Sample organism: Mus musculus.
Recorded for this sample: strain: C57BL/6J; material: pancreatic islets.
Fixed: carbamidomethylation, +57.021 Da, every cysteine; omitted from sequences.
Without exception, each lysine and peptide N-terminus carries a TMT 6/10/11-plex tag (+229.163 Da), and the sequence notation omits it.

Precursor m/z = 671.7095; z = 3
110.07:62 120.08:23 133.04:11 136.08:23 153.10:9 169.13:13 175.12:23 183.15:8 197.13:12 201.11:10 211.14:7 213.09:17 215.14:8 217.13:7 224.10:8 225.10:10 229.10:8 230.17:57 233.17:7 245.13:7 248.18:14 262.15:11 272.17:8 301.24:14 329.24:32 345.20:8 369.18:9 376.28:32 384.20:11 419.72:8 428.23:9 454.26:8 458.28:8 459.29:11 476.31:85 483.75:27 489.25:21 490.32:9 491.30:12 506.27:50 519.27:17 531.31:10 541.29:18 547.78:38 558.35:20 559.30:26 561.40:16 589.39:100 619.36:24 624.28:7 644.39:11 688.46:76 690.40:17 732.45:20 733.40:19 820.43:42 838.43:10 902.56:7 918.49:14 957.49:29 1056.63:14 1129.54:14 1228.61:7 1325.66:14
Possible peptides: {"VFIVPVGN(deam)HSNIPFSR": 0.99}
Modifications: deamidation on N8
Formula: C91[13C]4H146N23[15N]O24
Calculated mass: 2012.1046 Da
Explained intensity: 62%
Bonds covered: 13 of 15
Observed mass: 2012.107 Da
Residues whose order the peaks leave open: G7-N8, P13-F14
Annotated peaks:
imm H 110.07
imm F 120.08
internal VP-CO 169.13
y1 175.12
internal IP-CO 183.15
internal VP 197.13
internal IP 211.14
internal HS 225.10
tag ion 230.17
y2-NH3 245.13
y2 262.15
a1 301.24
b1 329.24
internal PVGN(deam) 369.18
b2 476.31
y4-NH3 489.25
y4 506.27
a3 561.40
b3 589.39
y5 619.36
b4 688.46
y6 733.40
y7 820.43
y8 957.49
b8 1056.63
y10 1129.54
y11 1228.61
y12 1325.66